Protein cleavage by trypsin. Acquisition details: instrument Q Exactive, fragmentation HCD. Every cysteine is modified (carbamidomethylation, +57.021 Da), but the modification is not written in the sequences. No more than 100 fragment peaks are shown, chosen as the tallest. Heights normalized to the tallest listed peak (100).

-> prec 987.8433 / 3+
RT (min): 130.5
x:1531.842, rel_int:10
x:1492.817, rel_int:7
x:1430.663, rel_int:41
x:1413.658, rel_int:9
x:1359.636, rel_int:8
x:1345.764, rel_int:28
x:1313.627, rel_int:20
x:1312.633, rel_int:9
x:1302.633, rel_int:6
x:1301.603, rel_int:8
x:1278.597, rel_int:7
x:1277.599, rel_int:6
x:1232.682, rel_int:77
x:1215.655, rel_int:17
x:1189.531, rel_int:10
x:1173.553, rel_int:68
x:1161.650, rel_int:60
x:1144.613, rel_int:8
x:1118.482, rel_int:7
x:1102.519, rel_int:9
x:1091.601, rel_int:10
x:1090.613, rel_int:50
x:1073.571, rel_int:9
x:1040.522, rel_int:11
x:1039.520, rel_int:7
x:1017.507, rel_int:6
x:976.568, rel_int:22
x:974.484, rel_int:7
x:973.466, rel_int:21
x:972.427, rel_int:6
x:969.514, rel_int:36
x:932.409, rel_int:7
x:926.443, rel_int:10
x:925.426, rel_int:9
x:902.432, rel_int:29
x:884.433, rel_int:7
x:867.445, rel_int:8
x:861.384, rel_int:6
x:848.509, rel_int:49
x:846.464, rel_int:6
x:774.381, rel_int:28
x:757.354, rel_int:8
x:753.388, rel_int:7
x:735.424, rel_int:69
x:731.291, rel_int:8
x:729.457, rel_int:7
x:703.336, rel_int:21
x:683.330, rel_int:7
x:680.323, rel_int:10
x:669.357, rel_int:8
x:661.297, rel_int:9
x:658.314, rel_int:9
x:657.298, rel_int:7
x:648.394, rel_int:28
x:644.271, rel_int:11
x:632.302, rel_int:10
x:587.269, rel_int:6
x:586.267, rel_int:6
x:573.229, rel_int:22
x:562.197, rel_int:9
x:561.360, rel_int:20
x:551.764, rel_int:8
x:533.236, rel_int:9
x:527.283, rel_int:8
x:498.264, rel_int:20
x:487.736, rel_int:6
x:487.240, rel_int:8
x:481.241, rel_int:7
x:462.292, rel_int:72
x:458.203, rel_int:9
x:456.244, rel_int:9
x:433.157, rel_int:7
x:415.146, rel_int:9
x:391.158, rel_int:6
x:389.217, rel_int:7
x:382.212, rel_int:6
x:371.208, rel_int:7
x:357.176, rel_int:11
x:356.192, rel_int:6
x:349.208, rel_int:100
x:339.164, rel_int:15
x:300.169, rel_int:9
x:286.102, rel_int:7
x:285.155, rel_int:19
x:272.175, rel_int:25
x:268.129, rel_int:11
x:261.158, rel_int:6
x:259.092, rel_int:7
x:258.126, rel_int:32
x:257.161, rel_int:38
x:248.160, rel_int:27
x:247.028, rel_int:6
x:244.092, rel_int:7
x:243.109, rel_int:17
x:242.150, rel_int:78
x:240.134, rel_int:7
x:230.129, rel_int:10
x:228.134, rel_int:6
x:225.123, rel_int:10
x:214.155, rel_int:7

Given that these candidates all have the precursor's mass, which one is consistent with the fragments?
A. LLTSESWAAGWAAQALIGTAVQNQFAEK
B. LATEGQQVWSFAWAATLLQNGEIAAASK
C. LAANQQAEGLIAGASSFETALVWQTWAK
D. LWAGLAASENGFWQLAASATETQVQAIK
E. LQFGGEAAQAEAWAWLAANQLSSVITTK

Choice E, LQFGGEAAQAEAWAWLAANQLSSVITTK. Tally of matched b and y ions: 0 for A, 0 for B, 1 for C, 2 for D and 24 for E.

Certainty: 0.99
Peak identities:
a2: 214.16
b2-17: 225.12
int(AW-28): 230.13
b2: 242.15
int(NQ): 243.11
int(GGE): 244.09
y2: 248.16
int(AW): 258.13
y5-18^2: 272.18
int(WL): 300.17
y3: 349.21
int(NQL): 356.19
b3-18: 371.21
b3: 389.22
int(FGGE): 391.16
int(AEAW): 458.20
y4: 462.29
y5: 561.36
b6: 632.30
y6: 648.39
b7: 703.34
y7: 735.42
b8-17: 757.35
b8: 774.38
y8: 848.51
b9-18: 884.43
b9: 902.43
b10: 973.47
y9: 976.57
y10-17: 1073.57
y10: 1090.61
b11: 1102.52
y11-17: 1144.61
y11: 1161.65
b12: 1173.55
y12-17: 1215.66
y12: 1232.68
y13: 1345.76
b13: 1359.64
b14-17: 1413.66
b14: 1430.66
y14: 1531.84